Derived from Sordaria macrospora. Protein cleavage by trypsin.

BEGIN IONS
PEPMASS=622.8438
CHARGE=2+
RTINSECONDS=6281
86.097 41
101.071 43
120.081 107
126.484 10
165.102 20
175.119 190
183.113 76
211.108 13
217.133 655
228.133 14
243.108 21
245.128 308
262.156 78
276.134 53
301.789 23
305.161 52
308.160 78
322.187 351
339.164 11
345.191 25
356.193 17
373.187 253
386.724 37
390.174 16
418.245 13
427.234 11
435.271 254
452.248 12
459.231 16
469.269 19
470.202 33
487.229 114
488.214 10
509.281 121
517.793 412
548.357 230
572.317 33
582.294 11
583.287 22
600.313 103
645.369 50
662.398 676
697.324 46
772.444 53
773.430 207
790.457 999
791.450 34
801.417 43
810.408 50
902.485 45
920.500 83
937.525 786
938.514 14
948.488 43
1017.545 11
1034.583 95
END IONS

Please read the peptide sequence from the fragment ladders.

The precursor is at m/z 622.8438, its charge is 2+, and its neutral mass is 1243.673 Da.

For the y series, read from the C-terminus and start from water plus a proton (19.018):
y1 175.119: +156.101 = R
y2 322.187: +147.068 = F
y3 435.271: +113.084 = L/I
y4 548.357: +113.086 = L/I
y5 662.398: +114.041 = N
y6 790.457: +128.059 = Q
y7 937.525: +147.068 = F
y8 1034.583: +97.058 = P
Spacing between the final y ion and MH+: 210.10 = a gap that this step does not resolve

For the b series, read from the N-terminus and start from a proton (1.007):
b 211.108: +210.101 = a gap that this step does not resolve
b 308.160: +97.052 = P
b 583.287: +275.127 = a mass that would fit F + Q, or K + M(+15.99)
b 697.324: +114.037 = N
b 810.408: +113.084 = L/I
End of the b ladder to MH+ - H2O: 416.26 = a gap that this step does not resolve

So far the sequence reads <210.101>PFQNLLFR, with masses in place of the unread parts. L is written for L/I.

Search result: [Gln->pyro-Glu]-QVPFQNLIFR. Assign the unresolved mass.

- [Gln->pyro-Glu]-QV: calculated 210.100, observed 210.101
Total: 1243.671 Da calculated, 1243.673 Da from the precursor.

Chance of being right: 0.99
Annotated peaks: 790.46 y6, 937.53 y7, 662.40 y5, 217.13 int(PF-CO), 517.79 y8++, 322.19 y2, 245.13 int(PF), 435.27 y3, 373.19 int(PFQ), 548.36 y4, 773.43 y6-NH3, 175.12 y1, 509.28 y8-NH3++, 487.23 int(PFQN), 120.08 immonium F, 600.31 int(PFQNL), 1034.58 y8, 920.50 y7-NH3, 308.16 b3, 183.11 a2, 276.13 int(FQ), 305.16 y2-NH3, 810.41 b7, 645.37 y5-NH3, 697.32 b6, 101.07 immonium Q, 86.10 immonium L/I, 583.29 b5, 243.11 int(QN), 469.27 y7++, 356.19 int(QNL), 390.17 int(FQN), 228.13 int(NL), 418.25 y3-NH3, 211.11 b2, 1017.55 y8-NH3